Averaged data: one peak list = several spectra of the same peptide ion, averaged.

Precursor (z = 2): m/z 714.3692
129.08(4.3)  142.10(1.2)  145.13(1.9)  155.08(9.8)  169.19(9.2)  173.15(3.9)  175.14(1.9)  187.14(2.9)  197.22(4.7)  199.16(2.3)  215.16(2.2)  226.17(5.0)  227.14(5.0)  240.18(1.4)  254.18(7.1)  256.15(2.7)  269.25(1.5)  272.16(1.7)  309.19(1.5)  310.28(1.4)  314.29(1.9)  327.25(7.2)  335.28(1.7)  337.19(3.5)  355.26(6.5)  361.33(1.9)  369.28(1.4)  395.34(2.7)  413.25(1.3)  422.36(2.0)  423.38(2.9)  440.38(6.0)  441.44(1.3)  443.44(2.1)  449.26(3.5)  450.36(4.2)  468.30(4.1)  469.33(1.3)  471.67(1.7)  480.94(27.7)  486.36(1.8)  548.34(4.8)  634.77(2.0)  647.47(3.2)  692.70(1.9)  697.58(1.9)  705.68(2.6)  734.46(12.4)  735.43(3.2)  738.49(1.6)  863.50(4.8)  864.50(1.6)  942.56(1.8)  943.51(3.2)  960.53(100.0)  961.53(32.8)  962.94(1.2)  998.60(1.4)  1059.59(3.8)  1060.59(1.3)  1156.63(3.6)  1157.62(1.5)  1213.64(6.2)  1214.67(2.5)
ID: LTGPVPESVVNC[+57.0215]R, probability 99%
Modifications: carbamidomethylation on C12
Chemical formula: C60H102N18O20S
Monoisotopic mass: 1426.7238 Da
Explained peaks: 960.53 is y8, 961.53 is y8 13C, 480.94 is y8++, 734.46 is y6, 254.18 is b3-H2O, 1213.64 is y11, 440.38 is a5, 548.34 is y4, 863.50 is y7, 197.22 is b2-H2O, 450.36 is b5-H2O, 468.30 is b5, 1059.59 is y9, 1156.63 is y10, 449.26 is y3, 647.47 is y5, 943.51 is y8-NH3, 735.43 is y6 13C, 187.14 is a2, 1214.67 is y11 13C, 215.16 is b2, 175.14 is y1, 864.50 is y7 13C, 1157.62 is y10 13C, 469.33 is b5 13C, 1060.59 is y9 13C

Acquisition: The sample was sourced from Zea mays. The fragmentation method was HCD. MS2 resolution: low (0.5 m/z tolerance).